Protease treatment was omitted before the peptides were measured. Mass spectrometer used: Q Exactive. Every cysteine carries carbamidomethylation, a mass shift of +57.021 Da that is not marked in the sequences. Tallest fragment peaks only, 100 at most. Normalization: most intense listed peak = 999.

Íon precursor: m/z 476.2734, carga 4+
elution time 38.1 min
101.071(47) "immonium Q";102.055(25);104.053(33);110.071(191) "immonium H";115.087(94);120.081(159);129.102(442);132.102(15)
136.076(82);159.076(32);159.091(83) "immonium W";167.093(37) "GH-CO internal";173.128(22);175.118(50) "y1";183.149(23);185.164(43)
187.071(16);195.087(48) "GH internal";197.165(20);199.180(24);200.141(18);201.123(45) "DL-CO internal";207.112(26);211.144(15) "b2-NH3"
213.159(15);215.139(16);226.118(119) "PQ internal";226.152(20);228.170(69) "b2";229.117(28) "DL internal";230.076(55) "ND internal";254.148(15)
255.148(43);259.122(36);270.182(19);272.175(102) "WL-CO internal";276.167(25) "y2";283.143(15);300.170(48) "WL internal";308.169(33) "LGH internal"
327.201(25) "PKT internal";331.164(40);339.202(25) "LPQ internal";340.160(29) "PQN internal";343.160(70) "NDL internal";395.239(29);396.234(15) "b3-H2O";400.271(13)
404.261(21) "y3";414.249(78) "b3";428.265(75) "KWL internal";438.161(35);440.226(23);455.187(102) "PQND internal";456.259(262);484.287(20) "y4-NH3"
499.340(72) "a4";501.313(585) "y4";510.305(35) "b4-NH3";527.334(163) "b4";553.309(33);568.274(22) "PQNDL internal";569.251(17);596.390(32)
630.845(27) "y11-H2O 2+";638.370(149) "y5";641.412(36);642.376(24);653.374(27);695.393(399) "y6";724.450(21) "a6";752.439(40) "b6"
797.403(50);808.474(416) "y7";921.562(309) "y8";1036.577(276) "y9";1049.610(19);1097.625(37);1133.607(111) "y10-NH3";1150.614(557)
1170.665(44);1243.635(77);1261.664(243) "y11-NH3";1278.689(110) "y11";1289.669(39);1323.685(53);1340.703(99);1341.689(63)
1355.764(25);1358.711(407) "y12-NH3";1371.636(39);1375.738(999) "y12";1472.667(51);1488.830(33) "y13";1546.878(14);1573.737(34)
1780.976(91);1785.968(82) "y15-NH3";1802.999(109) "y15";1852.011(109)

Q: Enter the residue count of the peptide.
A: 16 residues in total.

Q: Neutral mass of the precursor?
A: Neutral mass = 4 × (m/z − 1.00728) = 1901.064 Da.

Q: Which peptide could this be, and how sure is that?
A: VKWLPQNDLLGHPKTR - firm, 99%

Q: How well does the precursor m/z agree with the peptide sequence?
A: The mass error is +0.5 ppm, as the calculated m/z is 476.2732.

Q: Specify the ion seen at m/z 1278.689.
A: The peak at m/z 1278.689 belongs to y11, i.e. the last 11 residues (QNDLLGHPKTR), charge 1+.